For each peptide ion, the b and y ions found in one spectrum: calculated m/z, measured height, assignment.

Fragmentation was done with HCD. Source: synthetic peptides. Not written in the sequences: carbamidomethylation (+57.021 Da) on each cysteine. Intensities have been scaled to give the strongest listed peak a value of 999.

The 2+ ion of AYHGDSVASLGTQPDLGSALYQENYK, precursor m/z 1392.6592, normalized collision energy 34
<peaks>
    310.176,"521" = y2+
    424.219,"706" = y3+
    553.262,"928" = y4+
    681.320,"904" = y5+
    844.384,"999" = y6+
    957.468,"583" = y7+
    1115.537,"476" = y9+
    1172.558,"388" = y10+
    1285.642,"444" = y11+
    1497.722,"843" = y13+
    1783.850,"336" = y16+
</peaks>

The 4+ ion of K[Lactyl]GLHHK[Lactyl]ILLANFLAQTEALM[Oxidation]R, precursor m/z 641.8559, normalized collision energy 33
<peaks>
    175.119,"59" = y1+
    322.154,"50" = y2+
    368.687,"15" = y6++
    423.235,"133" = b6++
    435.238,"84" = y3+
    457.270,"11" = b11+++
    479.777,"273" = b7++
    506.276,"160" = y4+
    508.288,"24" = b4+
    536.319,"530" = b8++
    592.861,"444" = b9++
    628.380,"459" = b10++
    635.318,"164" = y5+
    645.347,"41" = b5+
    685.401,"999" = b11++
    736.366,"267" = y6+
    758.935,"601" = b12++
    815.477,"40" = b13++
    845.463,"55" = b6+
    850.996,"25" = b14++
    864.424,"158" = y7+
    935.461,"227" = y8+
    958.547,"143" = b7+
    960.535,"14" = y16++
    1048.546,"12" = y9+
    1065.589,"18" = b18++
    1071.631,"127" = b8+
    1184.715,"54" = b9+
    1255.752,"49" = b10+
    1369.795,"43" = b11+
    1516.863,"8" = b12+
</peaks>

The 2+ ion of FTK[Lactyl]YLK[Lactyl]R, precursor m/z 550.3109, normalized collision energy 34
<peaks>
    175.119,"214" = y1+
    249.123,"78" = b2+
    326.195,"5" = y4++
    375.235,"151" = y2+
    426.253,"99" = y5++
    449.239,"43" = b3+
    476.777,"55" = y6++
    488.319,"340" = y3+
    612.303,"7" = b4+
    651.382,"999" = y4+
    851.499,"773" = y5+
    952.546,"322" = y6+
</peaks>

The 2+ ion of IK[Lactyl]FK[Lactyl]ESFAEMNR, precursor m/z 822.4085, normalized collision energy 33
<peaks>
    175.119,"139" = y1+
    289.162,"54" = y2+
    314.207,"491" = b2+
    420.202,"123" = y3+
    461.276,"127" = b3+
    549.245,"72" = y4+
    592.274,"13" = y9++
    620.282,"144" = y5+
    661.392,"26" = b4+
    665.808,"11" = y10++
    765.867,"10" = y11++
    767.350,"126" = y6+
    790.435,"19" = b5+
    854.383,"423" = y7+
    877.467,"22" = b6+
    983.425,"507" = y8+
    1183.541,"449" = y9+
    1330.610,"999" = y10+
    1530.726,"28" = y11+
</peaks>